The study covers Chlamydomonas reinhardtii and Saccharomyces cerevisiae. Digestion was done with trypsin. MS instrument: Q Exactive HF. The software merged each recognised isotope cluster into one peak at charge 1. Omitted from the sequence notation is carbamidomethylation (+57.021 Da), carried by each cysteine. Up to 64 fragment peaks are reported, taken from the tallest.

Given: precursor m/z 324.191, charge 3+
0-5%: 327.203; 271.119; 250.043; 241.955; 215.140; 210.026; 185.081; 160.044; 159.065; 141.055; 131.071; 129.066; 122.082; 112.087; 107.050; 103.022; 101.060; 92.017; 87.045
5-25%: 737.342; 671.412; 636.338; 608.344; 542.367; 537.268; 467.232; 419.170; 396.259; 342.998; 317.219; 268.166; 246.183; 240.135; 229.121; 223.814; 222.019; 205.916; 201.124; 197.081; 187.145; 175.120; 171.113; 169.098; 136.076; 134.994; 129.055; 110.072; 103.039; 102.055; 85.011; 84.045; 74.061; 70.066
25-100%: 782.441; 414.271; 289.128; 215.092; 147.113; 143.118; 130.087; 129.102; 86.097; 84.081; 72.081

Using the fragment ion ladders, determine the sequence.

The precursor at m/z 324.191, charge 3+, has a neutral mass of 969.551 Da.

With water plus a proton (19.018) as the starting point, the y ladder from the C-terminus reads:
y1 147.113: +128.095 = K
y2 246.183: +99.070 = V
y3 317.219: +71.036 = A
y4 414.271: +97.052 = P
y5 542.367: +128.096 = K
y6 671.412: +129.045 = E
Difference between MH+ and the last y ion: 299.15 = maybe L/I + W; order not shown

Reading, N- to C-terminus: {299.15}EKPAVK (unresolved stretches are given as masses).

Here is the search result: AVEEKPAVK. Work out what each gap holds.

299.15 Da is AVE, whose residues add up to 299.148.
The whole peptide comes to 969.549 Da, against 969.551 measured.

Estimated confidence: confident, 99%
Annotation: imm(P) (70.07), imm(V) (72.08), y1++ (74.06), imm(E-H2O) (84.05), imm(K-NH3) (84.08), imm(E) (102.06), y1-H2O (129.10), y1-NH3 (130.09), a2 (143.12), y1 (147.11), int. PA (169.10), b2 (171.11), y2 (246.18), int. PAV (268.17), y3 (317.22), y6-H2O++ (327.20), y4-H2O (396.26), y4 (414.27), y5 (542.37), b6-H2O (636.34), y6 (671.41), y7-H2O (782.44)